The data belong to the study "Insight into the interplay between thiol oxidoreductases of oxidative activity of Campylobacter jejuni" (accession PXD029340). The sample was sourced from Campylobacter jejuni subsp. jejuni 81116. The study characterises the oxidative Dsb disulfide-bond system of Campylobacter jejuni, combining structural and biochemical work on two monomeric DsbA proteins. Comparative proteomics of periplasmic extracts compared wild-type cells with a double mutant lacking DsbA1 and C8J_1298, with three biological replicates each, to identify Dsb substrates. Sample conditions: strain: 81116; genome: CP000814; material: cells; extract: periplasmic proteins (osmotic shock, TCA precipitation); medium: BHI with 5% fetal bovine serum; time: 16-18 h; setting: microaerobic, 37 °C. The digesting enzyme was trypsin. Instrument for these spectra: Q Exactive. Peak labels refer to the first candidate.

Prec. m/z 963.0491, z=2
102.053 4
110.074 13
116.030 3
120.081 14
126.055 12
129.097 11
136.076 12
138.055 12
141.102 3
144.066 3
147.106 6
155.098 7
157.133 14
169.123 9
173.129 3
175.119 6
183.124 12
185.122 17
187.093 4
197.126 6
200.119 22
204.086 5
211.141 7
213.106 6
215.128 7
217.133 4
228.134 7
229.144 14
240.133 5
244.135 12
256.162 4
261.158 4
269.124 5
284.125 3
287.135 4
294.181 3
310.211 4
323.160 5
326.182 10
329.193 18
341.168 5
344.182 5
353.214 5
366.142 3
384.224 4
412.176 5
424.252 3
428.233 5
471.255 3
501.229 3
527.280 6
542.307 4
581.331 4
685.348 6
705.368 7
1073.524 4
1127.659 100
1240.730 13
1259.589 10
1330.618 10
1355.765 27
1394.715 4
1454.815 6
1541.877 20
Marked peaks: 175.119 [y1], 329.193 [y3], 542.307 [y5], 705.368 [y6], 1127.659 [y10], 1240.730 [y11], 1355.765 [y12], 1454.815 [y13], 1541.877 [y14], 256.162 [b3], 384.224 [b4], 471.255 [b5], 685.348 [b7], 157.133 [a2], 197.126 [internal PV], 269.124 [internal AQS-H2O], 287.135 [internal AQS], 310.211 [internal IPV], 136.076 [immonium Y]
Peptide candidates:
1. AIAQSVDIPVLLYNVPGR - 99%
Theoretical neutral mass: 1924.0782 Da
Mass error: +2.8 ppm
Taxon: Campylobacter jejuni
Order taken from the database: A1-A3, P9-L12, N14-V15, P16-G17